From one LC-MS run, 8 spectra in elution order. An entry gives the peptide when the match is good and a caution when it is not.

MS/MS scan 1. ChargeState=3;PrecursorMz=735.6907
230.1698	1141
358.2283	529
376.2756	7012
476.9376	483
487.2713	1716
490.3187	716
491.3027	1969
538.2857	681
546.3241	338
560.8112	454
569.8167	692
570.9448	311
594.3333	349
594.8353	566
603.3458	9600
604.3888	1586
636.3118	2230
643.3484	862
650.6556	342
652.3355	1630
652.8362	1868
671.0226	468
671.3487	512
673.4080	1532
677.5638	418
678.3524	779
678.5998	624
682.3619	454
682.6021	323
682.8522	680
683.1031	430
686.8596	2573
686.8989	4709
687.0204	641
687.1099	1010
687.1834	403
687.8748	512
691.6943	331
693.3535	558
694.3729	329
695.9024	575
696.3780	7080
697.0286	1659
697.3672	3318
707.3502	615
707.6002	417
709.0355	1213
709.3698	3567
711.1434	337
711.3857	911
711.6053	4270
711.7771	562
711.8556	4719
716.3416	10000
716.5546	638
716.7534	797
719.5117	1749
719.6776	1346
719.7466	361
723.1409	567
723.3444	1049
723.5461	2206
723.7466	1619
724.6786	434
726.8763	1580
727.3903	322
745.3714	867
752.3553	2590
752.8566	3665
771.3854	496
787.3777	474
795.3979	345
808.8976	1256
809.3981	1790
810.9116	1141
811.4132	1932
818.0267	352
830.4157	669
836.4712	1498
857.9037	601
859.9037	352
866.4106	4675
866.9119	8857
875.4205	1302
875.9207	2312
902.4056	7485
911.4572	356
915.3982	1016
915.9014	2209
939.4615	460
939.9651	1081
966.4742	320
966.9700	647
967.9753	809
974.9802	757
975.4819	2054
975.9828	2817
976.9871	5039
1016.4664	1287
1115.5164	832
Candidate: [TMT6plex]-GAEGGDADNVRYS[Phospho]IDK[TMT6plex] (99%)
Protein: E3 ubiquitin-protein ligase CHIP (PF3D7_0707700, Q8IC12) | Observed mass: 2204.050 Da
Labelled peaks:
- cleaved tag, 230.17
- b2+, 358.23
- y1+, 376.28
- b3+, 487.27
- y2+, 491.30
- y7-H3PO4++, 546.32
- y8-H3PO4++, 603.35
- y3+, 604.39
- b11++, 636.31
- y8++, 652.34
- y8++ isotope, 652.84
- y4-H3PO4+, 673.41
- y10-H3PO4++, 696.38
- b6+, 716.34
- y10++, 745.37
- b13-H3PO4++, 752.36
- b13-H3PO4++ isotope, 752.86
- y4+, 771.39
- b7+, 787.38
- b14-H3PO4++, 808.90
- b14-H3PO4++ isotope, 809.40
- y13-H3PO4++, 810.91
- y13-H3PO4++ isotope, 811.41
- y5-H3PO4+, 836.47
- y13++, 859.90
- b15-H3PO4++, 866.41
- b15-H3PO4++ isotope, 866.91
- b8+, 902.41
- b15++, 915.40
- y14-NH3++, 915.90
- b10+, 1115.52

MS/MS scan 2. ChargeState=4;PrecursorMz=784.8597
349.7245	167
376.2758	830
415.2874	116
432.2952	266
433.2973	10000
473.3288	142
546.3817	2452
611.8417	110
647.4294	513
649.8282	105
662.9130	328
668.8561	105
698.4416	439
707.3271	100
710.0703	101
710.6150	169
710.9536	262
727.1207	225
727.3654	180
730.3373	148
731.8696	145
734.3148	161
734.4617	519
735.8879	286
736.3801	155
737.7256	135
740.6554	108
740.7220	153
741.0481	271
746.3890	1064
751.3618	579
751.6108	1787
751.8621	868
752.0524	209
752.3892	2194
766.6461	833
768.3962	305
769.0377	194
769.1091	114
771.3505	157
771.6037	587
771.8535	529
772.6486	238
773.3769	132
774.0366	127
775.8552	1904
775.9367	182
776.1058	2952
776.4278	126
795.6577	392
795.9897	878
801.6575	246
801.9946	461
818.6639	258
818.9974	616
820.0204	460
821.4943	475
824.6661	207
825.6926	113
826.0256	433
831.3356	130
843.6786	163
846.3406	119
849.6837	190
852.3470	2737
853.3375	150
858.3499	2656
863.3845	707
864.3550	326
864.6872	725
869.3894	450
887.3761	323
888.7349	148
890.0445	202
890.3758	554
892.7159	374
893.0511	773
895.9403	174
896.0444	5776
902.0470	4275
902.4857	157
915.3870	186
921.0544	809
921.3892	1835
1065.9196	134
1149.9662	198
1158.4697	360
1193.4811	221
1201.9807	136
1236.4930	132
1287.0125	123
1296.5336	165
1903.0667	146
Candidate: [Acetyl]-MQGNRENS[Phospho]K[TMT6plex]GS[Phospho]HNEESVSSTLGK[TMT6plex] (60%); [Acetyl]-MQGNRENS[Phospho]K[TMT6plex]GSHNEES[Phospho]VSSTLGK[TMT6plex] (20%); [Acetyl]-MQGNRENSK[TMT6plex]GS[Phospho]HNEES[Phospho]VSSTLGK[TMT6plex] (5%)
Too few site-determining ions to place the modification firmly.
Protein: nicotinate phosphoribosyltransferase (PF3D7_0629100, C6KTC6) | Observed mass: 3135.410 Da
Labelled peaks under the best match:
- y1+, 376.28
- y2-H2O+, 415.29
- y2+, 433.30
- y3+, 546.38
- y4+, 647.43
- b9-H3PO4++, 649.83
- b15+++, 710.62
- b15+++ isotope, 710.95
- y5+, 734.46
- b17+++, 772.65
- b18+++, 801.66
- b18+++ isotope, 801.99
- y6+, 821.49
- b20+++, 864.36
- b20+++ isotope, 864.69
- b21+++, 902.05
- b22+++, 921.05
- b22+++ isotope, 921.39
- b17-NH3++, 1149.97
- b17++, 1158.47
- b18-NH3++, 1193.48
- b18++, 1201.98
- b19-H2O++, 1236.49
- b20-H2O++, 1287.01

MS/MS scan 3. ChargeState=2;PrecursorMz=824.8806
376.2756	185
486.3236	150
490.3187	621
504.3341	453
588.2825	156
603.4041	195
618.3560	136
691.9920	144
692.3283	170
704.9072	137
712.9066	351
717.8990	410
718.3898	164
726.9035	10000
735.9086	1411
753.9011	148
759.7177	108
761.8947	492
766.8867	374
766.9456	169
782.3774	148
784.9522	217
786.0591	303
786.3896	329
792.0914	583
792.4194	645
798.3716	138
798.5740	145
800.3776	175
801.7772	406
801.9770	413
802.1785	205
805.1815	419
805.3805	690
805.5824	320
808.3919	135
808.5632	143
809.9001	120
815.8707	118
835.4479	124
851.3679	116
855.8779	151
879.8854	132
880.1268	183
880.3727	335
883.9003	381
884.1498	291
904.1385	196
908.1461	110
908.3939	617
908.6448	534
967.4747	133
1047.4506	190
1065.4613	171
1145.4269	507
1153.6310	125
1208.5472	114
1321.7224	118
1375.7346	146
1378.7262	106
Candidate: [TMT6plex]-RYS[Phospho]S[Phospho]FDQK[TMT6plex] (90%)
Protein: Uncharacterized protein (PF3D7_0307700, O97255) | Observed mass: 1647.747 Da
Labelled peaks:
- y1+, 376.28
- y2-H2O+, 486.32
- y2+, 504.33
- b3-H3PO4+, 618.36
- precursor-H2O++, 815.87
- y5-H3PO4+, 835.45
- b6-H3PO4+, 1047.45
- b6+, 1145.43

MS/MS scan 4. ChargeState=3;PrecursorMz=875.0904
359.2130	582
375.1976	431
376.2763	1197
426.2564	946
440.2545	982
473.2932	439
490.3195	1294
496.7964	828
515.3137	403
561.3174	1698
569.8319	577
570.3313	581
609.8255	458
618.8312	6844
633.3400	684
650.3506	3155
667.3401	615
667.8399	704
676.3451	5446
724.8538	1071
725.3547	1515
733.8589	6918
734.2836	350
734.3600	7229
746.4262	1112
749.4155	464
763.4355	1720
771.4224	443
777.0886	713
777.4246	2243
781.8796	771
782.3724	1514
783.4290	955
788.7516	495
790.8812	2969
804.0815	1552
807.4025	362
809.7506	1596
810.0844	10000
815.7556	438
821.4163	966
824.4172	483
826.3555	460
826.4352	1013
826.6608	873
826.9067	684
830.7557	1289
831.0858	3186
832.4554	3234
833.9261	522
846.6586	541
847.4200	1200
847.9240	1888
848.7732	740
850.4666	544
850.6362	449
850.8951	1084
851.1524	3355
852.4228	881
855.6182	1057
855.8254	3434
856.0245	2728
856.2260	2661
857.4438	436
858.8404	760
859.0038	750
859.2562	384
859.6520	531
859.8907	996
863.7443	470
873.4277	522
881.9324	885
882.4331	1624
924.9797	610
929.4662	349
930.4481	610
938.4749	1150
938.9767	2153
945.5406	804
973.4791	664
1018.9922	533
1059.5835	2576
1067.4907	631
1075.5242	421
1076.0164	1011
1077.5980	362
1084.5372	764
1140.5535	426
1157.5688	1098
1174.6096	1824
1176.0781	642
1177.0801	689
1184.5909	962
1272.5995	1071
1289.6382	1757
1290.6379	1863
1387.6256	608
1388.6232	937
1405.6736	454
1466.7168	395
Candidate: [TMT6plex]-ERHNIIEDDDNIS[Phospho]LC[Carbamidomethyl]NK[TMT6plex] (99%)
Protein: Chloroquine resistance marker protein (PF3D7_1343800, C0H5G6) | Observed mass: 2622.249 Da
Labelled peaks:
- b1+, 359.21
- b4-NH3++, 375.20
- y1+, 376.28
- b5++, 440.25
- y2-NH3+, 473.29
- y2+, 490.32
- b6++, 496.80
- b2+, 515.31
- b7++, 561.32
- b8-H2O++, 609.83
- b8++, 618.83
- y3+, 650.35
- b9-H2O++, 667.34
- b9-H2O++ isotope, 667.84
- b9++, 676.35
- b10-H2O++, 724.85
- b10-H2O++ isotope, 725.35
- b10++, 733.86
- b10++ isotope, 734.36
- y4+, 763.44
- b11-H2O++, 781.88
- b11-NH3++, 782.37
- b11++, 790.88
- y5-H3PO4+, 832.46
- b12++, 847.42
- b12++ isotope, 847.92
- b13-H3PO4++, 881.93
- b13-H3PO4++ isotope, 882.43
- b14-H3PO4++, 938.47
- b14-H3PO4++ isotope, 938.98
- y6-H3PO4+, 945.54
- y7-H3PO4+, 1059.58
- y7+, 1157.57
- y8-H3PO4+, 1174.61
- y8+, 1272.60
- y9-H3PO4+, 1289.64
- y9-H3PO4+ isotope, 1290.64
- y9+, 1387.63
- y9+ isotope, 1388.62
- b10+, 1466.72

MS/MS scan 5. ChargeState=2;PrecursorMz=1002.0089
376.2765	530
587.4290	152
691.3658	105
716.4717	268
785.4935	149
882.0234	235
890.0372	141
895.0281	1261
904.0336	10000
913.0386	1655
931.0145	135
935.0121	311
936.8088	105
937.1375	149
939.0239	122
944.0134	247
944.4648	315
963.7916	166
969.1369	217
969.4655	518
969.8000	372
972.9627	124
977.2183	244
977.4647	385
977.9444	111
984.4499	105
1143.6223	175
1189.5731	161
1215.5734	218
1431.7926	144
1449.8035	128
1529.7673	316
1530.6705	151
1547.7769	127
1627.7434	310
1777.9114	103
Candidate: [TMT6plex]-K[TMT6plex]ES[Phospho]FLS[Phospho]TTDK[TMT6plex] (45%); [TMT6plex]-K[TMT6plex]ES[Phospho]FLSTT[Phospho]DK[TMT6plex] (20%); [TMT6plex]-K[TMT6plex]ES[Phospho]FLST[Phospho]TDK[TMT6plex] (20%)
Too few site-determining ions to place the modification firmly.
Protein: Phosphoinositide-binding protein, putative (PF3D7_0720700, Q8IBP4) | Observed mass: 2002.003 Da
Labelled peaks under the best match:
- y1+, 376.28
- b1+, 587.43
- b2+, 716.47
- b3-H3PO4+, 785.49
- b5+, 1143.62
- y8-H3PO4+, 1189.57
- b9-H3PO4+, 1529.77
- b9+, 1627.74

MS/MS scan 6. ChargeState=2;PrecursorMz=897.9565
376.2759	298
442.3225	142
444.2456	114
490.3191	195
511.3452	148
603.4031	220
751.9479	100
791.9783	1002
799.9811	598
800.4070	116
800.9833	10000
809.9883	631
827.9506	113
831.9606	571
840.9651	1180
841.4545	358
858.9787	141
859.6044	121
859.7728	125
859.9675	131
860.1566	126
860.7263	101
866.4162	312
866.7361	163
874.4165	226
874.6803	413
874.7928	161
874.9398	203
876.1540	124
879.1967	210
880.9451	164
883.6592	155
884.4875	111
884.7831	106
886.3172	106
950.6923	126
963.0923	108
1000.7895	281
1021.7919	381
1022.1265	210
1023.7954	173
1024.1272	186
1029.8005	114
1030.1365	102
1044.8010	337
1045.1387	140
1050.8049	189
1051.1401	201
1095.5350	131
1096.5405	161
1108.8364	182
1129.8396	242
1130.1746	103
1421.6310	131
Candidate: [TMT6plex]-VLS[Phospho]SSES[Phospho]ILNK[TMT6plex] (25%); [TMT6plex]-VLS[Phospho]SS[Phospho]ESILNK[TMT6plex] (20%); [TMT6plex]-VLS[Phospho]S[Phospho]SESILNK[TMT6plex] (20%); [TMT6plex]-VLSS[Phospho]SES[Phospho]ILNK[TMT6plex] (10%)
Too few site-determining ions to place the modification firmly.
Observed mass: 1793.898 Da
Labelled peaks under the best match:
- y1+, 376.28
- b2+, 442.32
- y2+, 490.32
- b3-H3PO4+, 511.35
- y3+, 603.40

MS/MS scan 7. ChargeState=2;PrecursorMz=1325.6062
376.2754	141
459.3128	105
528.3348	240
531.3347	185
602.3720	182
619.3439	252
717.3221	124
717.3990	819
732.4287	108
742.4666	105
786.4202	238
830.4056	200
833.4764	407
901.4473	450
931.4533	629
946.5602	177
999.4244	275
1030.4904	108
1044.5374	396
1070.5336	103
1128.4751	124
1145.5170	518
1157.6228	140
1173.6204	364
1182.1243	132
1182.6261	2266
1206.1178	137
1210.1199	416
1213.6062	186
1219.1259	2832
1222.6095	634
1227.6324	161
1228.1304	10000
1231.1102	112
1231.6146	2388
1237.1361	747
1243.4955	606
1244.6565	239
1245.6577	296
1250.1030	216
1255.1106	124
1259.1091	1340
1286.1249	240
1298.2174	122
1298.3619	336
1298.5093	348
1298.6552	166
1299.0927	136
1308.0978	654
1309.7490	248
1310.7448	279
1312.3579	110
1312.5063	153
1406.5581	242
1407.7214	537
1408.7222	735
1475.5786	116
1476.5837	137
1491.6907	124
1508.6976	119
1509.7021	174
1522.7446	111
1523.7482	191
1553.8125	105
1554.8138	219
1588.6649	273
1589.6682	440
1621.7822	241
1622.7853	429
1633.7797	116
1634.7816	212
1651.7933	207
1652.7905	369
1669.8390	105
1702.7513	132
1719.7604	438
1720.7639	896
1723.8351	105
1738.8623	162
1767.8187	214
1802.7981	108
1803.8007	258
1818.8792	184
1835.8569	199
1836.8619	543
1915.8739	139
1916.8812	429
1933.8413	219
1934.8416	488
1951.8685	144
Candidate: [TMT6plex]-STLADS[Phospho]DEDYSIITLC[Carbamidomethyl]T[Phospho]K[TMT6plex] (99%)
Protein: Calcium-dependent protein kinase 5 (CDPK5, A0A5K1K8H0) | Observed mass: 2649.198 Da
Labelled peaks:
- y1+, 376.28
- y2-H3PO4+, 459.31
- b3+, 531.33
- b4+, 602.37
- y3-H3PO4+, 619.34
- y3+, 717.32
- b5+, 717.40
- y4-H3PO4+, 732.43
- b6-H3PO4+, 786.42
- y4+, 830.41
- y5-H3PO4+, 833.48
- b7-H3PO4+, 901.45
- y5+, 931.45
- y6-H3PO4+, 946.56
- b7+, 999.42
- b8-H3PO4+, 1030.49
- y6+, 1044.54
- b8+, 1128.48
- b9-H3PO4+, 1145.52
- y7+, 1157.62
- y8-NH3+, 1227.63
- b9+, 1243.50
- y8+, 1244.66
- y8+ isotope, 1245.66
- y9-H3PO4+, 1309.75
- y9-H3PO4+ isotope, 1310.74
- b10+, 1406.56
- y9+, 1407.72
- y9+ isotope, 1408.72
- b11-H2O+, 1475.58
- b11-H2O+ isotope, 1476.58
- b12-H3PO4+, 1508.70
- b12-H3PO4+ isotope, 1509.70
- y10+, 1522.74
- y10+ isotope, 1523.75
- y11-H3PO4+, 1553.81
- b12-H2O+, 1588.66
- b12-H2O+ isotope, 1589.67
- b13-H3PO4+, 1621.78
- b13-H3PO4+ isotope, 1622.79
- y11-H2O+, 1633.78
- y11-H2O+ isotope, 1634.78
- y11+, 1651.79
- y11+ isotope, 1652.79
- b13+, 1719.76
- b13+ isotope, 1720.76
- b14-H2O+, 1802.80
- b15-H2O+, 1915.87

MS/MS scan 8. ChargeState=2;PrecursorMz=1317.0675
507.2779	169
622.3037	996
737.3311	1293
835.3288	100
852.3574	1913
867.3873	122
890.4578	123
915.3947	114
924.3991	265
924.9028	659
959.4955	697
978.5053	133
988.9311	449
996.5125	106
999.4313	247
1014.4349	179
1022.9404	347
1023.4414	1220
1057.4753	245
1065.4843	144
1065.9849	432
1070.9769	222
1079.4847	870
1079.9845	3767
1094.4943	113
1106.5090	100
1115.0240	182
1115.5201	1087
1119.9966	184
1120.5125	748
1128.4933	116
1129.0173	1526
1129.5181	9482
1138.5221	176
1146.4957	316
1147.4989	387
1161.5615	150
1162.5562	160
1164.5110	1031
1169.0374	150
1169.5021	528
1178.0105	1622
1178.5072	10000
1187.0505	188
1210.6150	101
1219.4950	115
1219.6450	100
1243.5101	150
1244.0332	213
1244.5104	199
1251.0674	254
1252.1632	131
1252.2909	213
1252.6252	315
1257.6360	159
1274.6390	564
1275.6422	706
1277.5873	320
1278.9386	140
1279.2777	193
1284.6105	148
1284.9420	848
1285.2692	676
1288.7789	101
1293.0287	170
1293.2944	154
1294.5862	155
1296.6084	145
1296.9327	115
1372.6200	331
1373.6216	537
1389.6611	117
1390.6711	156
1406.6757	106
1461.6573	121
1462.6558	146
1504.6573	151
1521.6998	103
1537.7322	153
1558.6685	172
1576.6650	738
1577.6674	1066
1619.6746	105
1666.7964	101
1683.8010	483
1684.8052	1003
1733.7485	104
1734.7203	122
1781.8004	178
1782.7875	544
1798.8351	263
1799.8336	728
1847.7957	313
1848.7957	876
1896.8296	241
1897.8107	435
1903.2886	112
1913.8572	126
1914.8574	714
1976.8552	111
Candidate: [TMT6plex]-NYDDDFFDLSDRDQS[Phospho]IVPY (99%)
Protein: Histone deacetylase (PF3D7_0925700, Q7K6A1) | Observed mass: 2632.120 Da
Labelled peaks:
- b2+, 507.28
- b3+, 622.30
- b4+, 737.33
- b5-NH3+, 835.33
- b5+, 852.36
- b13-H2O++, 915.39
- b13++, 924.40
- y8-H3PO4+, 959.50
- b6+, 999.43
- b15-H3PO4++, 1022.94
- y8+, 1057.48
- b16-H3PO4++, 1079.48
- b7-H2O+, 1128.49
- b17-H3PO4++, 1129.02
- b7+, 1146.50
- b7+ isotope, 1147.50
- y10-H3PO4+, 1161.56
- y10-H3PO4+ isotope, 1162.56
- b17-NH3++, 1169.50
- b17++, 1178.01
- b8-H2O+, 1243.51
- b8-NH3+, 1244.51
- y11-H3PO4+, 1274.64
- y11-H3PO4+ isotope, 1275.64
- y11+, 1372.62
- y11+ isotope, 1373.62
- y12-H3PO4+, 1389.66
- y12-H3PO4+ isotope, 1390.67
- b10+, 1461.66
- b10+ isotope, 1462.66
- b11-H2O+, 1558.67
- b11+, 1576.67
- b11+ isotope, 1577.67
- y14-H3PO4+, 1683.80
- y14+, 1781.80
- y15-H3PO4+, 1798.84
- b13+, 1847.80
- y15+, 1896.83
- y16-H3PO4+, 1913.86

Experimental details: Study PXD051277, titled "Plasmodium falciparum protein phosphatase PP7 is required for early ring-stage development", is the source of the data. Sample origin: Plasmodium falciparum 3D7. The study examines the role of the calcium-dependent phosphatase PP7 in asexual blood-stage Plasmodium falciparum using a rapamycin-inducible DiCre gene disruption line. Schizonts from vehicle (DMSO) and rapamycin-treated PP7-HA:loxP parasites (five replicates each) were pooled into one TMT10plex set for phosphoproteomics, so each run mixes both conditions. Digestion was done with trypsin. Instrument: Orbitrap Eclipse; fragmentation: CID.